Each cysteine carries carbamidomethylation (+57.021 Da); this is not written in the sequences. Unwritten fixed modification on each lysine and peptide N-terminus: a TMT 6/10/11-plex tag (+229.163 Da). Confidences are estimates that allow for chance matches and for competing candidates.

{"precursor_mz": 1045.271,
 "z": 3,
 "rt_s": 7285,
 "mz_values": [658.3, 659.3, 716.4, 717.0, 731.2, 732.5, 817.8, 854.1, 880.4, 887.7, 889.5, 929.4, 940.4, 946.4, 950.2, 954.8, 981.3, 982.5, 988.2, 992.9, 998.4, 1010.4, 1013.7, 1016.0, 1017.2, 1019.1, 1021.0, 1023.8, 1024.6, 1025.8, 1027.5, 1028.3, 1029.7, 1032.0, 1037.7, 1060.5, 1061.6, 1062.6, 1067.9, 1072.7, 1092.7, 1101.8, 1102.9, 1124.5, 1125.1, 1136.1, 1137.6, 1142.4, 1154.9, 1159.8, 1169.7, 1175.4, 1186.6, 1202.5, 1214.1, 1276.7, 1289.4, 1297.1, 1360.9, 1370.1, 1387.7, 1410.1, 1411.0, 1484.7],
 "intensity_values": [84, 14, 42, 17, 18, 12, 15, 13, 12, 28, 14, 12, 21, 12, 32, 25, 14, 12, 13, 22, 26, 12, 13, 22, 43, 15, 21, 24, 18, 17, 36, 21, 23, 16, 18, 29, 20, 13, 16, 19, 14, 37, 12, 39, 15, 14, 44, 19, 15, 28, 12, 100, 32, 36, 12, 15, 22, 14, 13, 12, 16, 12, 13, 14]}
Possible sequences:
1. MGTLVSLEPSSVASDVSKPVLTTK 0.90
Modified residues: only the fixed ones | Monoisotopic mass: 3132.7924 Da | Intensity explained: 15% | Backbone bonds with an ion: 3 of 23 | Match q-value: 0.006 | Protein match: Proteasome assembly chaperone 3 (PSMG3, Q9BT73) | Observed mass: 3132.791 Da | Order not fixed by the main ion series: M1-V5, S6-E8, P9-K18, P19-K24
Peak identities:
716.4	b12(2+) or y9(2+)
887.7	y6
1037.7	y16(2+)
1060.5	b8
1061.6	b8+i
1124.5	b18(2+)
1202.5	y19(2+)

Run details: Origin (species): Homo sapiens. Sample conditions: fraction: 2. Protein digestion was performed with trypsin. The peptide ions were fragmented by CID; the mass spectrometer was Orbitrap Fusion Lumos. The fragment scans are low resolution (about ±0.5 m/z).